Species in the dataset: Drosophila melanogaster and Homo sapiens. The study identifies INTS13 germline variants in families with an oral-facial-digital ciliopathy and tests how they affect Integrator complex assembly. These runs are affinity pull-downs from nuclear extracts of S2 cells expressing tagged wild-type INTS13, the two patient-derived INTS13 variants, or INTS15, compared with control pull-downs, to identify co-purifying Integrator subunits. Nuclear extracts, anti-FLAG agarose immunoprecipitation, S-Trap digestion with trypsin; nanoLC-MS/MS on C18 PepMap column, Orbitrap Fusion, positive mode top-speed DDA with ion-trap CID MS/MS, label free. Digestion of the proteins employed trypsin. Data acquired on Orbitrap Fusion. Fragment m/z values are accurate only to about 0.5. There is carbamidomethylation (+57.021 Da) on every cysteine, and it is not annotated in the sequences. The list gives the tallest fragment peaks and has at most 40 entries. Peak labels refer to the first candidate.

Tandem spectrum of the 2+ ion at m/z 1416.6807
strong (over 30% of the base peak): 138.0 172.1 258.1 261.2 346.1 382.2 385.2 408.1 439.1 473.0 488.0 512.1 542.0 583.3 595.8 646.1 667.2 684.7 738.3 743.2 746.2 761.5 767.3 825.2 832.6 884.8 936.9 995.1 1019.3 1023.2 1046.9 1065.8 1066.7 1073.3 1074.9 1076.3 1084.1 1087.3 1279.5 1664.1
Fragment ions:
* 746.2 = y7
* 1019.3 = y10
* 1076.3 = y11
* 743.2 = b7-H2O
Hits:
1. SWSEEAAAAEAAGESPIVGSVSLAQTGEK, 0.60
Neutral mass: 2831.347 Da